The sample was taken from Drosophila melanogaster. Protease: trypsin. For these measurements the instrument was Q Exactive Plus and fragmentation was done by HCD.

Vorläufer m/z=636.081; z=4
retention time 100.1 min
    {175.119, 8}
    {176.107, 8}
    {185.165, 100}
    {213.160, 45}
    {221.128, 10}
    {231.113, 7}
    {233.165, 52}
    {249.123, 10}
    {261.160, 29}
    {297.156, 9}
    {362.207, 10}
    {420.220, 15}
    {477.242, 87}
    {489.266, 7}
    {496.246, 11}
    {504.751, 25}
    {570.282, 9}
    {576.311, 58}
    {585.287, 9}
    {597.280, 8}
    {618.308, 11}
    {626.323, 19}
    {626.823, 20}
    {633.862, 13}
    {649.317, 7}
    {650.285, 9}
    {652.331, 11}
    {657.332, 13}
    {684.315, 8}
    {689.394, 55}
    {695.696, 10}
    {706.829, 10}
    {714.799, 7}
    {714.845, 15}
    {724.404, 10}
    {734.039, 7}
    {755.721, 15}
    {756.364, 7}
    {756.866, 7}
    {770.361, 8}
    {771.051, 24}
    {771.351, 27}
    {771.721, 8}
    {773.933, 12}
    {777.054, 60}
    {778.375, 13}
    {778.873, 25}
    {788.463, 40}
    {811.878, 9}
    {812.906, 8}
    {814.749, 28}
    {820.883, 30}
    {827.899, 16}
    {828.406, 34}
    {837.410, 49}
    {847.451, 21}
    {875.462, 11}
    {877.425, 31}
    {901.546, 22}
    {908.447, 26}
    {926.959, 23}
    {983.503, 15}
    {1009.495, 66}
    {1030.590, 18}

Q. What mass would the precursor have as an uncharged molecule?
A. Evaluating 4 × (m/z − 1.00728) gives 2540.295 Da.

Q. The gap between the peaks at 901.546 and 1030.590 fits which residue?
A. gap=129.044; residue=glutamate (E); residue mass=129.043

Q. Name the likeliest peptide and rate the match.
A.
1. VLEDADM[Oxidation]NKKDVHEIVLVGGSTR - very strong

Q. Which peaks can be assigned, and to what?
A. 175.12 y1; 185.17 a2; 213.16 b2; 420.22 y4; 477.24 y5; 576.31 y6; 585.29 b15+++; 618.31 b16+++; 633.86 y12++; 689.39 y7; 695.70 y19+++; 734.04 y20+++; 756.36 b13++; 756.87 b13++ 13C; 777.05 y21+++; 788.46 y8; 811.88 b14-H2O++; 814.75 y22+++; 820.88 b14++; 877.43 b15++; 901.55 y9; 926.96 b16++; 983.50 b17++; 1030.59 y10
Further peaks fit a co-eluting peptide: LFTAGQYAEAAK [z=2] - 261.16 b2; 362.21 b3; 489.27 y5; 652.33 y6; 837.41 y8; 908.45 y9; 1009.50 y10